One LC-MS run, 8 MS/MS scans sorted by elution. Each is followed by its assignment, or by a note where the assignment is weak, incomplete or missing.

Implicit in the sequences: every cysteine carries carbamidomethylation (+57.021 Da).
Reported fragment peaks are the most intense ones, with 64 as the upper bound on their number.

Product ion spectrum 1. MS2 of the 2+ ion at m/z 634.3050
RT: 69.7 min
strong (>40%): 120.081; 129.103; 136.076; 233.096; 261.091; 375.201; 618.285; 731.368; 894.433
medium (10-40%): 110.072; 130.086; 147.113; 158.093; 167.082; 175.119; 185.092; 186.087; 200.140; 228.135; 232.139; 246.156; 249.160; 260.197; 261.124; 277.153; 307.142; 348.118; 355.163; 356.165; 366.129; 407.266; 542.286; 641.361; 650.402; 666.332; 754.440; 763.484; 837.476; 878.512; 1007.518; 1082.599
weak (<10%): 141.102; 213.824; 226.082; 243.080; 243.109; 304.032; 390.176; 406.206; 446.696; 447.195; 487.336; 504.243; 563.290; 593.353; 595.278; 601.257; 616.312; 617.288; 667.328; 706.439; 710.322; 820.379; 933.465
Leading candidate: EMIYLNEEAR
Confidence in the match: very strong, 99%
Not ruled out: n/a
Formula: C54H86N14O19S; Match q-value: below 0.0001; Protein: Acetyltransferase, GNAT family (HCBAA847_1346, A0AAI8QGE6); Organism: Helicobacter cinaedi
Fragment assignments: 136.08 Imm-Y; 894.43 y7; 731.37 y6; 618.29 y5; 261.09 b2; 375.20 y3; 233.10 a2; 228.14 internal LN; 1007.52 y8; 175.12 y1; 200.14 internal LN-CO; 158.09 y1-NH3; 246.16 y2; 249.16 internal IY-CO; 277.15 internal IY; 356.17 b3-H2O; 243.08 b2-H2O; 504.24 y4; 601.26 y5-NH3

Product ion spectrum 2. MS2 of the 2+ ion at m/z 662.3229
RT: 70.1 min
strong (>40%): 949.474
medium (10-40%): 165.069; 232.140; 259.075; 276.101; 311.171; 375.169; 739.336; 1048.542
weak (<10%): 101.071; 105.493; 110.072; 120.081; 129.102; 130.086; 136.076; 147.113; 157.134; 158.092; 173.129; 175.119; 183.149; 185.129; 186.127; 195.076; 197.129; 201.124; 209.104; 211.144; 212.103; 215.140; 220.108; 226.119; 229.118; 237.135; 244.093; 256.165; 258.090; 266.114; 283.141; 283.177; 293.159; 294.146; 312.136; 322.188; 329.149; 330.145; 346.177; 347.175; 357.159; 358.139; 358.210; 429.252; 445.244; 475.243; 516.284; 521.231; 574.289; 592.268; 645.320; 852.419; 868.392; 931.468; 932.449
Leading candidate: M[Oxidation]QVPIFASSDGR
Confidence in the match: very strong, 99%
Not ruled out: n/a
Formula: C56H90N16O19S; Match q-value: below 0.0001; Protein: Disulphide isomerase (HCBAA847_2339, A0AAI8QI83); Organism: Helicobacter cinaedi
Fragment assignments: 949.47 y9; 375.17 b3; 276.10 b2; 311.17 b3-CH4SO; 232.14 y2; 259.08 b2-NH3; 739.34 y7; 1048.54 y10; 592.27 y6; 183.15 internal PI-CO; 931.47 y9-H2O; 212.10 b2-CH4SO; 932.45 y9-NH3; 357.16 b3-H2O; 852.42 y8; 521.23 y5; 211.14 internal PI; 175.12 y1; 258.09 b2-H2O; 358.21 internal PIF; 358.14 b3-NH3; 120.08 Imm-F; 101.07 Imm-Q; 347.18 a3; 429.25 internal PIFA; 475.24 y9++; 197.13 internal VP; 516.28 internal PIFAS; 158.09 y1-NH3

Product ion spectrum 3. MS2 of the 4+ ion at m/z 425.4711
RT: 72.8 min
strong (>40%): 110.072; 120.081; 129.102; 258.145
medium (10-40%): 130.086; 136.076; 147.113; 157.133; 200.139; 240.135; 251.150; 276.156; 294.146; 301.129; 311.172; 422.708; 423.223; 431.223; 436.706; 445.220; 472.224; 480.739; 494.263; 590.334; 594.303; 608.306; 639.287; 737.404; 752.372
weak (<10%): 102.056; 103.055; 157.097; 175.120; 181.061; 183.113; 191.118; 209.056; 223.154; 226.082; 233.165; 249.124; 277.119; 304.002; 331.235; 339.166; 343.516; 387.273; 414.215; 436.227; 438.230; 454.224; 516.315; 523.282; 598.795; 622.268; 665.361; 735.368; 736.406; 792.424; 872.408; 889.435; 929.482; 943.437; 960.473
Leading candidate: ENIYHIHALNAFEK
Confidence in the match: very strong, 99%
Not ruled out: n/a
Formula: C78H115N21O22; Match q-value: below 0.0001; Protein: Fungal lipase-like domain-containing protein (HCBAA847_1585, A0AAI8MNK8); Organism: Helicobacter cinaedi
Fragment assignments: 120.08 Imm-F; 258.15 y2-H2O; 129.10 y1-H2O; 110.07 Imm-H; 147.11 y1; 423.22 y3; 445.22 b7-H2O++; 130.09 y1-NH3; 136.08 Imm-Y; 276.16 y2; 480.74 b8-H2O++; 594.30 b10-H2O++; 608.31 y5; 301.13 internal YH; 752.37 b6-H2O; 639.29 b5-H2O; 494.26 y4; 251.15 internal HI; 226.08 b2-H2O; 414.22 internal IYH; 102.06 a1; 889.44 b7-H2O; 960.47 b8-H2O; 223.15 internal HI-CO; 249.12 internal FE-CO; 339.17 b3-H2O; 454.22 b7++; 929.48 y8; 792.42 y7; 436.23 internal HALN; 277.12 internal FE

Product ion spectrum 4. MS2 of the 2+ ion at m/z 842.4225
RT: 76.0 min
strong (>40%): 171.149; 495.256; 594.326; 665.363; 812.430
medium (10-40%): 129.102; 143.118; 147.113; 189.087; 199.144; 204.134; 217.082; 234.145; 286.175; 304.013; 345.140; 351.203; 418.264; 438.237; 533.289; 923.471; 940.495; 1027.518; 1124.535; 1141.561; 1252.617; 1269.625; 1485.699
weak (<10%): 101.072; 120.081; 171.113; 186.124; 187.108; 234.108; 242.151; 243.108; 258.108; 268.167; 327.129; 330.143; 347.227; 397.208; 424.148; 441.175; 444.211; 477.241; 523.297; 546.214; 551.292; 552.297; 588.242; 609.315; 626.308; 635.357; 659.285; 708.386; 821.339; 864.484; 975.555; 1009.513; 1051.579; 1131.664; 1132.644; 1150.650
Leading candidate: VVSEQNSQFAVGSFGK
Confidence in the match: very strong, 99%
Not ruled out: n/a
Formula: C74H114N20O25; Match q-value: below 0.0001
Fragment assignments: 495.26 y5; 171.15 a2; 665.36 y7; 594.33 y6; 812.43 y8; 199.14 b2; 204.13 y2; 1027.52 y10; 1141.56 y11; 351.20 y3; 1485.70 y14; 147.11 y1; 217.08 internal SE; 129.10 y1-H2O; 438.24 y4; 286.18 b3; 940.50 y9; 345.14 internal SEQ; 1269.63 y12; 923.47 y9-NH3; 1124.54 y11-NH3; 189.09 internal SE-CO; 143.12 internal AV-CO; 444.21 internal VSEQ; 101.07 Imm-Q; 187.11 y2-NH3; 626.31 y12-H2O++; 477.24 y5-H2O; 1009.51 y10-H2O; 268.17 b3-H2O; 171.11 internal AV; 243.11 internal QN; 186.12 y2-H2O; 330.14 internal QNS; 120.08 Imm-F; 397.21 b4-H2O; 327.13 internal SEQ-H2O; 258.11 internal EQ

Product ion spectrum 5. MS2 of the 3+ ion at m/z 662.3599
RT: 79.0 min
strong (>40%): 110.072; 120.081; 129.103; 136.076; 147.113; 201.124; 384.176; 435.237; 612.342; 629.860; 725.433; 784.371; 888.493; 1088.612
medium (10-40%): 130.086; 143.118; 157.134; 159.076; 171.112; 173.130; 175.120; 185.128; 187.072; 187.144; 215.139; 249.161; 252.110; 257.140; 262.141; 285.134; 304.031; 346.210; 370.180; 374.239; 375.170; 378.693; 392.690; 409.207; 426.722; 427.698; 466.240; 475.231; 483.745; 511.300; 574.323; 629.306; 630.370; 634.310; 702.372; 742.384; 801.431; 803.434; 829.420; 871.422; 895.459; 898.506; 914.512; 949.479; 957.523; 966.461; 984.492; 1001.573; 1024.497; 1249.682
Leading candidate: HFKGENAISIYLTHNIK
Confidence in the match: very strong, 99%
Not ruled out: n/a
Formula: C91H141N25O25; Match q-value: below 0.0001; Protein: Type VI secretion protein, VC_A0114 family (HCBAA847_1601, A0AAI8QGN0); Organism: Helicobacter cinaedi
Fragment assignments: 129.10 y1-H2O; 888.49 y7; 136.08 Imm-Y; 110.07 Imm-H; 1088.61 y9; 147.11 y1; 201.12 internal IS; 120.08 Imm-F; 725.43 y6; 612.34 y5; 384.18 b7-NH3++; 784.37 b7; 285.13 b2; 130.09 y1-NH3; 173.13 internal IS-CO; 392.69 b7++; 374.24 y3; 1001.57 y8; 257.14 a2; 511.30 y4; 187.14 internal LT-CO; 187.07 internal GE; 157.13 internal AI-CO; 466.24 internal LTHN; 252.11 internal HN; 215.14 internal LT; 159.08 internal GE-CO; 984.49 b9; 185.13 internal AI; 483.75 b9-H2O++

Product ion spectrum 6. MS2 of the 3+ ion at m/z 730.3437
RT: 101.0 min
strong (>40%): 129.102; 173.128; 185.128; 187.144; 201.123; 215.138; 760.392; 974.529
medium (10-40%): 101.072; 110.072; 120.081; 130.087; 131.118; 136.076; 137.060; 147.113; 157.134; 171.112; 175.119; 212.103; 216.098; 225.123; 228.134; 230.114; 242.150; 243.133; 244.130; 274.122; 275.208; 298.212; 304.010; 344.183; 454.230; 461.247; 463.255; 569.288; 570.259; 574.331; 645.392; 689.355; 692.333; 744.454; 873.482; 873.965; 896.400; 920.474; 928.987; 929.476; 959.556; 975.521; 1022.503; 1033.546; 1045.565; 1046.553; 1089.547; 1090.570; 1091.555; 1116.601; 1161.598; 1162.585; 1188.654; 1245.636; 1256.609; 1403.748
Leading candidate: LCDSGVIGMPHPDAMIGYGAK
Confidence in the match: weak, 60%
Not ruled out: n/a
Fragment assignments: 201.12 y2-NH3; 129.10 y1-H2O; 1022.50 y10; 136.08 Imm-Y; 147.11 y1; 130.09 y1-NH3; 1256.61 y12; 110.07 Imm-H; 454.23 y9-H2O++; 274.12 b2
Likely also present: SLIQTLESQTQSQVQEIKK (3+), giving 275.21 y2; 645.39 y5; 959.56 y8; 1188.65 y10; 1403.75 y12

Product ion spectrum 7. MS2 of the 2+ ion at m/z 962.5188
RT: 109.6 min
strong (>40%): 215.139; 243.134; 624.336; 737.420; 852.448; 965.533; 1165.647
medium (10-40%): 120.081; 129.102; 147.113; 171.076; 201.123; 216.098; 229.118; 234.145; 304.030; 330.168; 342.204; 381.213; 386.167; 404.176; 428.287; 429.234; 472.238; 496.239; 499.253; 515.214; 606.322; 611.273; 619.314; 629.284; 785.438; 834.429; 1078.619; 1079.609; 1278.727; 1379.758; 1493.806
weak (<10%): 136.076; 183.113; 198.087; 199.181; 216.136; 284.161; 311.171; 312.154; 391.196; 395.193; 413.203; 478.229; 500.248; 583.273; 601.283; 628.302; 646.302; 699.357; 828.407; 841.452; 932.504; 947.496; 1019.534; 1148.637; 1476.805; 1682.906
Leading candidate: LESTNTLSLIDIKDFSK
Confidence in the match: very strong, 99%
Not ruled out: n/a
Formula: C85H142N20O30; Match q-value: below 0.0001; Protein: Methionine--tRNA ligase (metG, A0ABN0BCT8); Organism: Helicobacter cinaedi
Fragment assignments: 1165.65 y10; 243.13 b2; 852.45 y7; 215.14 a2; 624.34 y5; 737.42 y6; 965.53 y8; 496.24 y4; 1278.73 y11; 129.10 y1-H2O; 381.21 y3; 1078.62 y9; 1379.76 y12; 147.11 y1; 330.17 b3; 234.15 y2; 216.10 internal TN; 201.12 internal LS; 429.23 internal SLID; 342.20 internal LID; 1493.81 y13; 404.18 internal STNT; 229.12 internal ID; 629.28 b6-NH3; 606.32 y5-H2O; 120.08 Imm-F; 472.24 internal DIKD; 834.43 y7-H2O; 628.30 b6-H2O; 828.41 b8-H2O; 198.09 internal TN-H2O; 312.15 b3-H2O; 183.11 internal LS-H2O; 646.30 b6; 413.20 b4-H2O; 841.45 y15++; 1476.81 y13-NH3; 1148.64 y10-NH3; 216.14 y2-H2O; 478.23 y4-H2O; 391.20 internal KDF

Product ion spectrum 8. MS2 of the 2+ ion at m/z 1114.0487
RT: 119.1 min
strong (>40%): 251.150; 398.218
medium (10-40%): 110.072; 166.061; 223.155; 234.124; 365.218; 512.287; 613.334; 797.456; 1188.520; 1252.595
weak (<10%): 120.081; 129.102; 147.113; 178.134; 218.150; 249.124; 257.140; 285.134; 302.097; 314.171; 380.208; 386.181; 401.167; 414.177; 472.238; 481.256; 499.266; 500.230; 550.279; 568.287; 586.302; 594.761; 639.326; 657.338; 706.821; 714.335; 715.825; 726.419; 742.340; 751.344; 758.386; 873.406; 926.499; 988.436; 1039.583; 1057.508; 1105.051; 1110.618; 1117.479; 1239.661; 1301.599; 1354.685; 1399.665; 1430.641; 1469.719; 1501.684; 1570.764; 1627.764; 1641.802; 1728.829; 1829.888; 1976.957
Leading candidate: LHFTSATDDEALEALTFFAK
Confidence in the match: very strong, 99%
Not ruled out: n/a
Formula: C102H151N23O33; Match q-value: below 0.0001; Protein: Tryptophan synthase beta chain (trpB, A0ABN0BAS4); Organism: Helicobacter cinaedi
Fragment assignments: 251.15 b2; 398.22 b3; 613.33 y5; 223.16 a2; 365.22 y3; 110.07 Imm-H; 512.29 y4; 797.46 y7; 1188.52 b11; 218.15 y2; 726.42 y6; 1829.89 y17; 1570.76 y14; 285.13 internal HF; 1728.83 y16; 926.50 y8; 1976.96 y18; 499.27 b4; 120.08 Imm-F; 639.33 b6-H2O; 657.34 b6; 1057.51 y19++; 1039.58 y9; 1110.62 y10; 1469.72 y13; 1641.80 y15; 1354.69 y12; 1117.48 b10; 147.11 y1; 380.21 b3-H2O; 1501.68 b14; 1301.60 b12; 715.83 b13++; 1239.66 y11; 1430.64 b13; 129.10 y1-H2O; 568.29 b5-H2O; 594.76 b11++; 257.14 internal HF-CO; 481.26 b4-H2O; 988.44 b9; 1105.05 parent-H2O++; 249.12 internal FT; 751.34 b14++; 873.41 b8; 586.30 b5; 314.17 internal EAL; 386.18 internal HFT; 706.82 b13-H2O++; 742.34 b14-H2O++; 758.39 b7

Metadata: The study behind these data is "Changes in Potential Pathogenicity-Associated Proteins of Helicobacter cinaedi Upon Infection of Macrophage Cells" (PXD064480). The sample under study is from Helicobacter cinaedi CCUG 18818 = ATCC BAA-847. Experimental condition: strain: ATCC BAA-847. Digestion of the proteins employed trypsin. The mass spectrometer was Q Exactive HF.